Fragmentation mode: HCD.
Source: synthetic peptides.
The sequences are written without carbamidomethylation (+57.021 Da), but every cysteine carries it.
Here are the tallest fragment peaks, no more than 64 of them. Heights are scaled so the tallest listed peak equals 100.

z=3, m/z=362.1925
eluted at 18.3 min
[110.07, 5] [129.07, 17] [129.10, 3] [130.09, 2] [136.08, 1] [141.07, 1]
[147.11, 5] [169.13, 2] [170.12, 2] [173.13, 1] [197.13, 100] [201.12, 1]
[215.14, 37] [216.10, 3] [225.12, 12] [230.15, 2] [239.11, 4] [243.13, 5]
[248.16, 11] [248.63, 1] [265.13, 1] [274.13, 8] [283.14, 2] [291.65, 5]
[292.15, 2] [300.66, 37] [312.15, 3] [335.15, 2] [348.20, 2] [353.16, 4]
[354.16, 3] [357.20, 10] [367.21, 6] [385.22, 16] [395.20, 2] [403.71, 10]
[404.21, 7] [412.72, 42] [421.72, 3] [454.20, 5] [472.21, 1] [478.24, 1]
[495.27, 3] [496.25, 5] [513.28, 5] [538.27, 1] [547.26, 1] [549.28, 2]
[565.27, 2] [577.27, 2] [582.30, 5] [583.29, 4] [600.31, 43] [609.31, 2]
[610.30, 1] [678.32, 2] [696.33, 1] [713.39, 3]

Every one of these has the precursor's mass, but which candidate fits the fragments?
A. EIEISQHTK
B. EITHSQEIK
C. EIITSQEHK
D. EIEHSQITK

Choose A, EIEISQHTK.

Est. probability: 0.99
Peak labels: 147.11 is y1, 248.16 is y2, 385.22 is y3, 513.28 is y4, 600.31 is y5, 300.66 is y5(2+), 713.39 is y6, 357.20 is y6(2+), 421.72 is y7(2+), 243.13 is b2, 129.10 is y1-H2O, 130.09 is y1-NH3, 230.15 is y2-H2O, 367.21 is y3-H2O, 495.27 is y4-H2O, 496.25 is y4-NH3, 248.63 is y4-NH3(2+), 582.30 is y5-H2O, 583.29 is y5-NH3, 291.65 is y5-H2O(2+), 292.15 is y5-NH3(2+), 348.20 is y6-H2O(2+), 412.72 is y7-H2O(2+), 225.12 is b2-H2O, 354.16 is b3-H2O, 215.14 is a2, 173.13 is int(IS-CO), 201.12 is int(IS), 216.10 is int(SQ), 239.11 is int(HT), 335.15 is int(SQH-H2O), 353.16 is int(SQH), 454.20 is int(SQHT), 110.07 is imm(H)